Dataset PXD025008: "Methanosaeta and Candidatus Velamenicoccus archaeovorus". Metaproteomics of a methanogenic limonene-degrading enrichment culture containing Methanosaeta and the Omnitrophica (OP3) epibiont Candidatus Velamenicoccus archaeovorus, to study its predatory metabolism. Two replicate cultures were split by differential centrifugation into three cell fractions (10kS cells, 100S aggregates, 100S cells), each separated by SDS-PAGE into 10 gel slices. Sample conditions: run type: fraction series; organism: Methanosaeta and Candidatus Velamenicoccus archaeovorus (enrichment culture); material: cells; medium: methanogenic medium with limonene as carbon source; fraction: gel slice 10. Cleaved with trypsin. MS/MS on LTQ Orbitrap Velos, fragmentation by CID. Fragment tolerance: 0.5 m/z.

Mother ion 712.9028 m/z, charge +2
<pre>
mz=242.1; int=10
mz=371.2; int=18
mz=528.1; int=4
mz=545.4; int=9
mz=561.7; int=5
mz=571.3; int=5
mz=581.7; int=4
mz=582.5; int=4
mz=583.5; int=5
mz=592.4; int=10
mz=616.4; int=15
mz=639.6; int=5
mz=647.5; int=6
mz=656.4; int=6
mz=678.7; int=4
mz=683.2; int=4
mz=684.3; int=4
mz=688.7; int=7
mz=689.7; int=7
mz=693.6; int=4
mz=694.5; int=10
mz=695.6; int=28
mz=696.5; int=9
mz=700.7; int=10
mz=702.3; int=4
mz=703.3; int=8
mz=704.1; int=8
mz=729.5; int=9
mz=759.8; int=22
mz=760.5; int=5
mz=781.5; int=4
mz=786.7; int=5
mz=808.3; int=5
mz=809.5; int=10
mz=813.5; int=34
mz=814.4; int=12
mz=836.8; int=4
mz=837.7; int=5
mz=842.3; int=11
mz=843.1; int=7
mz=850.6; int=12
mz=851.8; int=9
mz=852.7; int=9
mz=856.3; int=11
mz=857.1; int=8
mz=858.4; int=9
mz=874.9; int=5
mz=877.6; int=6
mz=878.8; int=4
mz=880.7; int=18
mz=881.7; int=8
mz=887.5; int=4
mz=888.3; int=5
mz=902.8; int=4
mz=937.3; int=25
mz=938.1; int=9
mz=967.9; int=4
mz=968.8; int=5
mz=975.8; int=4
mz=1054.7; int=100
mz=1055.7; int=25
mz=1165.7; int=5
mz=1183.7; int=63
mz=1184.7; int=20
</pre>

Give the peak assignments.
* 242.1 = b2
* 371.2 = b3
* 545.4 = y5
* 592.4 = y11++
* 616.4 = y6
* 656.4 = y12++
* 704.1 = prec-H2O++
* 729.5 = y7
* 781.5 = a7
* 809.5 = b7
* 858.4 = y8
* 1054.7 = y10
* 1055.7 = y10 iso1
* 1183.7 = y11
* 1184.7 = y11 iso1

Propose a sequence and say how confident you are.
IQEPVEIAGDLLK
ID confidence: very high

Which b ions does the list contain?
b2, b3 and b7.

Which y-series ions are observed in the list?
y5, y6, y7, y8, y10, y11 and y12.

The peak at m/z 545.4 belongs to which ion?
You are looking at y5 at m/z 545.4, which corresponds to the last 5 residues (GDLLK), charge 1+.